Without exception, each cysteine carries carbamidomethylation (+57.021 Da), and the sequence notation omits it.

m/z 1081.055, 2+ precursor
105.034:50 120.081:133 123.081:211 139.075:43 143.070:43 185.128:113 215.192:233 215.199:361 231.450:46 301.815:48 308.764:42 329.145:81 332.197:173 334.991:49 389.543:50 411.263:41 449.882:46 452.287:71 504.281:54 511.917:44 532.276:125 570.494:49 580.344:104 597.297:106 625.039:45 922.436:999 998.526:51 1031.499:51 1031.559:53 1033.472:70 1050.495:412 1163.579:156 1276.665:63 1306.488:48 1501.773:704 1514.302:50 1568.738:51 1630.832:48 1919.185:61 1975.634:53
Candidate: ALFAEQPQLIQPGGNAYTSR (prob. 0.90)
Modified residues: none
Formula: C96H149N27O30
Bond coverage: 9 of 19
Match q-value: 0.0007
Species: Synechocystis sp.
Precursor neutral mass: 2160.095 Da
Stretches of unproven order: A1-L2, A4-E5, P7-Q8, P12-N15, A16-R20
Marked peaks:
ion	m/z
y9	922.436
y14	1501.773
y10	1050.495
b3	332.197
y11	1163.579
Imm-F	120.081
b5	532.276
b2	185.128
y5	597.297
internal PQLIQ	580.344
internal AEQ	329.145
internal PQLI	452.287
y10-NH3	1033.472
y12	1276.665
a5	504.281
b9	998.526

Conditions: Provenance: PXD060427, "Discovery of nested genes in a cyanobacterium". organism=Synechocystis sp. PCC 6803. The sample: strain: PCC 6803 wild type; material: cells; genotype: wild type carrying rhamnose-inducible FLAG-tagged protein plasmid; medium: CD medium, high-density cultivation; time: 24 h after rhamnose induction; extract: anti-FLAG co-immunoprecipitation eluate. The proteins underwent trypsin digestion. Measurements were performed with Q Exactive HF as the instrument. Multiply charged fragments may be listed at their singly charged m/z, since the data were charge-deconvoluted.